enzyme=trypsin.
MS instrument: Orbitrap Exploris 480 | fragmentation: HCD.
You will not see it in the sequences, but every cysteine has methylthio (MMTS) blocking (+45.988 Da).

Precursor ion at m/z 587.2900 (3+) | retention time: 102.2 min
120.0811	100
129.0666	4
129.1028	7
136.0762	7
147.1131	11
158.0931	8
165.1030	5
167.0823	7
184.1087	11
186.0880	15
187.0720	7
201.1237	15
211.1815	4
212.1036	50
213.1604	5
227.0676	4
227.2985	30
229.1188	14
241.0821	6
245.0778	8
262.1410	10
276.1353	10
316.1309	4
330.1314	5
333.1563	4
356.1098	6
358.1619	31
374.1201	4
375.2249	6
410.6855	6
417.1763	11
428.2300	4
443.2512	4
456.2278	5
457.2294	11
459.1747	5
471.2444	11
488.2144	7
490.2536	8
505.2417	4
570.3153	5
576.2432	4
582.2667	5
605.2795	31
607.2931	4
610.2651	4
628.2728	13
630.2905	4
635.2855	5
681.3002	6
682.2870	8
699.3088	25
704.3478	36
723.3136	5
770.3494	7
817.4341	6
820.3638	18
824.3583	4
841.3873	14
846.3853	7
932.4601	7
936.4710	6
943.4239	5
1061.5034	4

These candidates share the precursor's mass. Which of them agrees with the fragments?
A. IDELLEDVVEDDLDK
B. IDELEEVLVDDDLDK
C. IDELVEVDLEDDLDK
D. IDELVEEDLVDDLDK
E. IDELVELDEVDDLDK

D
Per candidate, the matched b and y ions number 9 for A, 9 for B, 10 for C, 14 for D and 11 for E.

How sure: confident
Ions assigned: 704.3478 y6, 605.2795 y5, 358.1619 b3, 201.1237 a2, 229.1188 b2, 147.1131 y1, 457.2294 internal-DELV, 471.2444 b4, 262.1410 y2, 490.2536 y4, 129.1028 y1-H2O, 932.4601 y8, 375.2249 y3, 817.4341 y7, 356.1098 internal-EED-H2O, 943.4239 b8, 330.1314 internal-VDD, 459.1747 internal-DDLD, 570.3153 b5, 1061.5034 y9, 374.1201 internal-EED, 443.2512 a4